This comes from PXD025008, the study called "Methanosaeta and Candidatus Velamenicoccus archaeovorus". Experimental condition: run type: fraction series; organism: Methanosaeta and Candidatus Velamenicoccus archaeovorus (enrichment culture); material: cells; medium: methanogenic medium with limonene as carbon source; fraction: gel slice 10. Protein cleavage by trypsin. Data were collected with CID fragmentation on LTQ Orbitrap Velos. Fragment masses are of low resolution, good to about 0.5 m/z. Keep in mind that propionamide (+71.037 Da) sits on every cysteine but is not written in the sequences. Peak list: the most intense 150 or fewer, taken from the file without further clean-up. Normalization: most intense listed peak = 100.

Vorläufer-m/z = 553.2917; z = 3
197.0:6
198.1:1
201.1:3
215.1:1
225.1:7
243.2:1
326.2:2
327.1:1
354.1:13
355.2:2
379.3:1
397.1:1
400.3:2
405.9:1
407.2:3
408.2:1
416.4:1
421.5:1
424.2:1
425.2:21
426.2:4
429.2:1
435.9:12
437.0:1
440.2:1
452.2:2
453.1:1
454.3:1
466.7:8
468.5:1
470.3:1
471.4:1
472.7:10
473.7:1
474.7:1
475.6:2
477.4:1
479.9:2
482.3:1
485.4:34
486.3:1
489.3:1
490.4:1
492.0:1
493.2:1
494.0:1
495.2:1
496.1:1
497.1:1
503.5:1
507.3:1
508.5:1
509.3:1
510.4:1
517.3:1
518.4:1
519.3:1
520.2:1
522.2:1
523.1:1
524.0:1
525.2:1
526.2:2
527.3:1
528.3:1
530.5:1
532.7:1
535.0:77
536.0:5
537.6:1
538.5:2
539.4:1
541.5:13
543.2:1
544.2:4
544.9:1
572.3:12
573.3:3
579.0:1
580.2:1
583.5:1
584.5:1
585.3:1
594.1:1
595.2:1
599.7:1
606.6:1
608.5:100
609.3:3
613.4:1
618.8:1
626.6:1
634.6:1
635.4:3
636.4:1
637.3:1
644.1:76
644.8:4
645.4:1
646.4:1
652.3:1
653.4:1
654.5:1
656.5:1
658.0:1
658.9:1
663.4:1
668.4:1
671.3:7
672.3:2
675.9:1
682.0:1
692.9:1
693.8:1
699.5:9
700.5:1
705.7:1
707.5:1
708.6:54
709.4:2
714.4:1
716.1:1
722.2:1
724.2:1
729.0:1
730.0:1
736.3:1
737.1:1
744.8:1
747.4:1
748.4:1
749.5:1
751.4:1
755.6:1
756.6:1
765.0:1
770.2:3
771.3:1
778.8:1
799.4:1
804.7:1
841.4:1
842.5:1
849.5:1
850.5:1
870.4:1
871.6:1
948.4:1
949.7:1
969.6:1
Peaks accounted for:
y7++	400.3
y8++ +A	435.9
y9++ +V	485.4
y10++ +V	535.0
y11++ +F	608.5
y12++ +A	644.1
y13++ +E	708.6
y13+++	472.7
y13-H2O++	699.5
b2-H2O	225.1
b3-H2O	354.1
b4-H2O	425.2
b5-H2O	572.3
b6-H2O	671.3
b3-H2O 13C	355.2
b4-H2O 13C	426.2
b5-H2O 13C	573.3
b6-H2O 13C	672.3
Sequences that fit:
  ELEAFVVAMDHLGVK 0.99
PTMs: none
Theoretical neutral mass: 1656.8545 Da
Explained intensity: 75%
Precursor neutral mass: 1656.853 Da
Order not shown by the fragments: E1-L2, M9-K15